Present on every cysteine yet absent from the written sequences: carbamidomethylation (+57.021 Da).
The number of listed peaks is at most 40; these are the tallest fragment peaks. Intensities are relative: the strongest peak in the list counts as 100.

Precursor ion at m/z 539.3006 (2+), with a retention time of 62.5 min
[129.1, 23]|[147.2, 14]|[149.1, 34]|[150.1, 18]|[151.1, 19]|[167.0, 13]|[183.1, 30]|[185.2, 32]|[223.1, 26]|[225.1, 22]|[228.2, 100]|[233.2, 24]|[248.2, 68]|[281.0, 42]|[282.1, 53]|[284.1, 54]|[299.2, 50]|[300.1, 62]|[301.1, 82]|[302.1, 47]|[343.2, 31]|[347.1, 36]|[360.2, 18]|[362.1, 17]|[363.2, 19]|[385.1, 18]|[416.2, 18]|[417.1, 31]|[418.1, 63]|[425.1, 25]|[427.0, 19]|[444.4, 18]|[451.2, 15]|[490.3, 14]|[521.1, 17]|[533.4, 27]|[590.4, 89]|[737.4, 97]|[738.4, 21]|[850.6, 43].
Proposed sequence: GAVIFGGLDTK
Match probability: 0.99
Next best: nothing close
Modified residues: none
Elemental formula: C49H80N12O15
Error: +0.0 ppm
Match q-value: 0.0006
Source protein: Peptidase A1 domain-containing protein (FOXG_11705, A0A0J9VLC4)
Position in protein: 205-215
Matched peaks: 228.2 (b3), 737.4 (y7), 590.4 (y6), 248.2 (y2), 850.6 (y8), 533.4 (y5), 129.1 (b2), 738.4 (y7 isotope), 363.2 (y3), 147.2 (y1)

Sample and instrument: The sample was prepared from Fusarium oxysporum f. sp. lycopersici 4287. Recorded for this sample: strain: 4287; extract: secreted proteins, 3 kDa cutoff concentrate, in-gel trypsin digest. The peptides come from proteins digested with trypsin. The instrument in this experiment was LTQ Orbitrap Elite. Fragment masses are of low resolution, good to about 0.5 m/z.